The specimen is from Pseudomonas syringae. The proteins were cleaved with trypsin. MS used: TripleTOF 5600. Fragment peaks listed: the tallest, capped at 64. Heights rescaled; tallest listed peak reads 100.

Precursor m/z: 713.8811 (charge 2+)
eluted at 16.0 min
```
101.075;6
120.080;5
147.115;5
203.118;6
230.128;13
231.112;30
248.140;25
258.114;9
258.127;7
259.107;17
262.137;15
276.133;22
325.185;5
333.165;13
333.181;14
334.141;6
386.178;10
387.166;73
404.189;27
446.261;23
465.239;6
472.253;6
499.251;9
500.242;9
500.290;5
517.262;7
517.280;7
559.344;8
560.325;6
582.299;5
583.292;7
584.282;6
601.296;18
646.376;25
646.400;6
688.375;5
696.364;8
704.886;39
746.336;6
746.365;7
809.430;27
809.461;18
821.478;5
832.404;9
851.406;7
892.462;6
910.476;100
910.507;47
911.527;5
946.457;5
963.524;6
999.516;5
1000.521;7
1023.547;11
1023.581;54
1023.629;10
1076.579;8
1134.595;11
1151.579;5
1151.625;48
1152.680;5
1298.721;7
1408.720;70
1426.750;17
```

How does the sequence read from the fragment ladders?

With m/z 713.8811 and charge 2+, the precursor has a neutral mass of 1425.748 Da.

y ladder (C-terminus first), start = water + proton (19.018):
y1 147.115: +128.097 = K
y2 262.137: +115.022 = D
y3 333.181: +71.044 = A
y4 446.261: +113.080 = L/I
y5 559.344: +113.083 = L/I
y6 646.376: +87.032 = S
y7 809.430: +163.054 = Y
y8 910.476: +101.046 = T
y10 1151.625: +241.149 = a gap that could be L/I + Q
Beyond the last y ion, up to the whole peptide (MH+): 275.13 = a gap that could be F + Q, or K + M(+15.99)

b ladder (N-terminus first), start = proton (1.007):
b2 276.133: +275.126 = a gap that could be F + Q, or K + M(+15.99)
b3 404.189: +128.056 = Q
b4 517.280: +113.091 = L/I

Combined: [275.126 Da]QLTYSLLADK. These steps give only the mass of each gap. Any L could be I.

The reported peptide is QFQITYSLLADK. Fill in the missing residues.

275.126 = QF (calculated 275.127)
Whole peptide: calculated 1425.750 Da, measured 1425.748.

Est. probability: 0.99
Fragment matches:
910.476: y8
387.166: b3-NH3
1023.581: y9
1151.625: y10
704.886: precursor-H2O++
809.430: y7
404.189: b3
248.140: a2
646.376: y6
446.261: y4
276.133: b2
601.296: b5-NH3
259.107: b2-NH3
1426.750: precursor
262.137: y2
333.181: y3
1134.595: y10-NH3
386.178: b3-H2O
500.242: b4-NH3
1076.579: b9-H2O
559.344: y5
258.127: b2-H2O
517.280: b4
851.406: b7-NH3
1298.721: y11
892.462: y8-H2O
120.080: F immonium
147.115: y1